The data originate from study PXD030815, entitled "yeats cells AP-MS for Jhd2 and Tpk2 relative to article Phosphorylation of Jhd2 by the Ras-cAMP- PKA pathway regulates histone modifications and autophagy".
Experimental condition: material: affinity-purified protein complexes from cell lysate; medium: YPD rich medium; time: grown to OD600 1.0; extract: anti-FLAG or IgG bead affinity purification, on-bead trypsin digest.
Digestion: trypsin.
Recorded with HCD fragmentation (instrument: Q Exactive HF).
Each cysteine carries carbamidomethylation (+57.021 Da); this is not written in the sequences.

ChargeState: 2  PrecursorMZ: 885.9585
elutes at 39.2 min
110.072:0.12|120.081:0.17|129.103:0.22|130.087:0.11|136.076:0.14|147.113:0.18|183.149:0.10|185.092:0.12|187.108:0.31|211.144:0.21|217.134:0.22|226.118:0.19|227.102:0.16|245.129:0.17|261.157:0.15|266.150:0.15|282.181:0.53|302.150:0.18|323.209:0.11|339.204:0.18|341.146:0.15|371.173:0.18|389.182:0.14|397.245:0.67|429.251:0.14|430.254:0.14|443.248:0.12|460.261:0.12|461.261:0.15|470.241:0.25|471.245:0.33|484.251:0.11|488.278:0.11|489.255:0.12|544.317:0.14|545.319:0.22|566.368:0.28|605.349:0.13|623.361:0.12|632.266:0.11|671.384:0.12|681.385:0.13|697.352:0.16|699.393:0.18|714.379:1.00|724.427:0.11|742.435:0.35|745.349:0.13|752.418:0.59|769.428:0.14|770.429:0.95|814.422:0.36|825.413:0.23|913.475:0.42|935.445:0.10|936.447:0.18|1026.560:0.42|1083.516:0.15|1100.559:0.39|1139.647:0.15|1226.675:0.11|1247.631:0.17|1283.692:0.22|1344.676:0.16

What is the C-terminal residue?
Residue: lysine (K).

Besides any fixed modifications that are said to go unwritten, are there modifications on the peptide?
None.

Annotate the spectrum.
120.08: imm(F)
129.10: y1-H2O
130.09: y1-NH3
147.11: y1
261.16: y2
302.15: int(PFG)
341.15: b4
389.18: int(PFGS)
488.28: y4
632.27: b7
697.35: y6-NH3
714.38: y6
745.35: b8
825.41: y7-NH3
913.48: y8
1026.56: y9
1139.65: y10
1226.68: y11
1283.69: y12

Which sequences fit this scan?
1) GADPFGSILAQPENLNK - 98%

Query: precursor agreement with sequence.
The calculated m/z is 885.9547, so the error is +4.3 ppm.